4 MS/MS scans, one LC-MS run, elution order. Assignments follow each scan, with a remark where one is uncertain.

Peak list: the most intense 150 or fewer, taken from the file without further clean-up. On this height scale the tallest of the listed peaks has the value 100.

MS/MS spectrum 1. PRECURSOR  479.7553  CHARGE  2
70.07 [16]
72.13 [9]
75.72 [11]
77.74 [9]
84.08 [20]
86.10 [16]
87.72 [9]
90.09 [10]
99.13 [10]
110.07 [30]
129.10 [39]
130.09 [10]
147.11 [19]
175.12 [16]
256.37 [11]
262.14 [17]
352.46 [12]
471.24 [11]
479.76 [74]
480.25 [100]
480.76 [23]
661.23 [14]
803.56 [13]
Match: not identified

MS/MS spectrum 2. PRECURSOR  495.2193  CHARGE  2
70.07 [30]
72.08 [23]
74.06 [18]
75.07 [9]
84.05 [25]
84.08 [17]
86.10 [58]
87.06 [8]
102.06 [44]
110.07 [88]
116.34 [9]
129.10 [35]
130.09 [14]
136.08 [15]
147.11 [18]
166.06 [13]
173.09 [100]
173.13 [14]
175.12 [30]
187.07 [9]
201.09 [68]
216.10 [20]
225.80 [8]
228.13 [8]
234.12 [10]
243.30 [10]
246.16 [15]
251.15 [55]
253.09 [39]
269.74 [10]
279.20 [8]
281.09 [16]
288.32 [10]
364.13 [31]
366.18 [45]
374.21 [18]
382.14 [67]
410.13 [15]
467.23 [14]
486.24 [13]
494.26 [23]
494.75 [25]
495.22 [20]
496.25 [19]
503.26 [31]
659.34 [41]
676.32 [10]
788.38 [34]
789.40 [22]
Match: not identified

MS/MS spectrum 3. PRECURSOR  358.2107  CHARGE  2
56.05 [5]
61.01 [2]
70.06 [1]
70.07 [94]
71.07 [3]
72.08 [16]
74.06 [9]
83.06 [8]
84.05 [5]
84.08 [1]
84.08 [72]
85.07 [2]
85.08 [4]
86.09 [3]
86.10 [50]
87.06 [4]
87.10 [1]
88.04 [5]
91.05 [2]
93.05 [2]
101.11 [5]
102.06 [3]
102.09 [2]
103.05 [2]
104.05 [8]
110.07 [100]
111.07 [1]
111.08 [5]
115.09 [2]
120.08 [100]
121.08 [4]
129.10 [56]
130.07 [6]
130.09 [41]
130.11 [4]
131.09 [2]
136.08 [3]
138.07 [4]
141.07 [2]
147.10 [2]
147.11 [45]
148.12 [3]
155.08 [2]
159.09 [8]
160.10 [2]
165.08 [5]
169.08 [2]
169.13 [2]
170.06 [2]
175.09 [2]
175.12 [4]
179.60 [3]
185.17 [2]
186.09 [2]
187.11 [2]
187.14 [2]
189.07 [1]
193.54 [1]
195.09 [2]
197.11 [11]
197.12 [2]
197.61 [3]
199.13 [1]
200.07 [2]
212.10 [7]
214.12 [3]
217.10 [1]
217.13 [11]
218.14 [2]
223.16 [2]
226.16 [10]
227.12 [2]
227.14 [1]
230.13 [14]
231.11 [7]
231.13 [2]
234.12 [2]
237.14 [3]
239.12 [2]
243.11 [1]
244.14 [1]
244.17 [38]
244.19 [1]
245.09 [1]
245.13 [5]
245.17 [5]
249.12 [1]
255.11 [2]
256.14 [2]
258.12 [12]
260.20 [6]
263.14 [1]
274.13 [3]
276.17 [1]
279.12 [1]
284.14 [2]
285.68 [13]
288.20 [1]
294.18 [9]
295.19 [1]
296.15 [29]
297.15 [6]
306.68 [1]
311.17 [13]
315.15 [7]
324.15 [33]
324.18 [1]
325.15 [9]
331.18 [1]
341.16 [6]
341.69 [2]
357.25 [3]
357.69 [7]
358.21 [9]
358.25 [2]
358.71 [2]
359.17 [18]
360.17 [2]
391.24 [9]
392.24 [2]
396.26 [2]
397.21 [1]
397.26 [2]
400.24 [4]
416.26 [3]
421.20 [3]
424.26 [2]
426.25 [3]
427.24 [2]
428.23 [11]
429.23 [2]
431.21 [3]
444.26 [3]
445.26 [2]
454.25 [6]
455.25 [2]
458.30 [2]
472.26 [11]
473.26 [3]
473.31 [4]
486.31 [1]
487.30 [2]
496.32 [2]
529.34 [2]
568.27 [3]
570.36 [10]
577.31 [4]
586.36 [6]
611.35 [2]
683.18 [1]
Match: no confident match

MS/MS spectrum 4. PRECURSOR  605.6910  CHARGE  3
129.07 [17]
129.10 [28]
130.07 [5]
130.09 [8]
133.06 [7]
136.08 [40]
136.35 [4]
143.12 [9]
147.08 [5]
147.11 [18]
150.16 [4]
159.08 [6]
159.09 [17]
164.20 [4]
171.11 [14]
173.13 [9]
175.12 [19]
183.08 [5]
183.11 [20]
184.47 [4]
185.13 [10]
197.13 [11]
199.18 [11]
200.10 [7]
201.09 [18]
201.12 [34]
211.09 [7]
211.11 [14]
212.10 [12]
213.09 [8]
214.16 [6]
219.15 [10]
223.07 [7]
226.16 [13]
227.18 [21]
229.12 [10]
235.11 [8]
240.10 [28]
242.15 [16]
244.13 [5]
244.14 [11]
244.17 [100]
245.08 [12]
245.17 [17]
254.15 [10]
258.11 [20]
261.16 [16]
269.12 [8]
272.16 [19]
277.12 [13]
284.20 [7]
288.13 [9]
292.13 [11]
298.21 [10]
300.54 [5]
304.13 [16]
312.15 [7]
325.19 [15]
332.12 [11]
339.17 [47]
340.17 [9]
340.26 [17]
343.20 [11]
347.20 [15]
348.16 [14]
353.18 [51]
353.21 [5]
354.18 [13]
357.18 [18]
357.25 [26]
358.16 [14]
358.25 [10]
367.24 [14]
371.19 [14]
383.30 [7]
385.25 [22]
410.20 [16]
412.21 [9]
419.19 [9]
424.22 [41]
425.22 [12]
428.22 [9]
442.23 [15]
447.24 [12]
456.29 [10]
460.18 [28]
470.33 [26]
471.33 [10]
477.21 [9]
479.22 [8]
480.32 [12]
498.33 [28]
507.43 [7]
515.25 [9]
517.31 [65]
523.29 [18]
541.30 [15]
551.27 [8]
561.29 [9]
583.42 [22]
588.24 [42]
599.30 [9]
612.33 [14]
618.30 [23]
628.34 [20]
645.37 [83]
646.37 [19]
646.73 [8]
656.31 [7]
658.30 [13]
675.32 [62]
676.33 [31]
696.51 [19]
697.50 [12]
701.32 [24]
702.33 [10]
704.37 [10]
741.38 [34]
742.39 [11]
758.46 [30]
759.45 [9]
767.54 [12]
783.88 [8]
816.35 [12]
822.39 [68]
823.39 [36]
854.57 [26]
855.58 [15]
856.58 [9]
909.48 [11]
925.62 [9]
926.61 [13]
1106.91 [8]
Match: not identified
A peptide near this m/z would explain some peaks: EQLAVAEFASALLIIPK [z=3] - 147.11 -> y1 | 244.17 -> y2 | 258.11 -> b2 | 357.25 -> y3 | 371.19 -> b3 | 442.23 -> b4 | 470.33 -> y4 | 541.30 -> b5 | 583.42 -> y5 | 612.33 -> b6 | 696.51 -> y6 | 741.38 -> b7 | 767.54 -> y7 | 854.57 -> y8

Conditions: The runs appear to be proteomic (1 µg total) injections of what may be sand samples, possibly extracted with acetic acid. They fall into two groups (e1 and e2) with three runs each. Digestion: trypsin. Tandem mass spectra were obtained by HCD.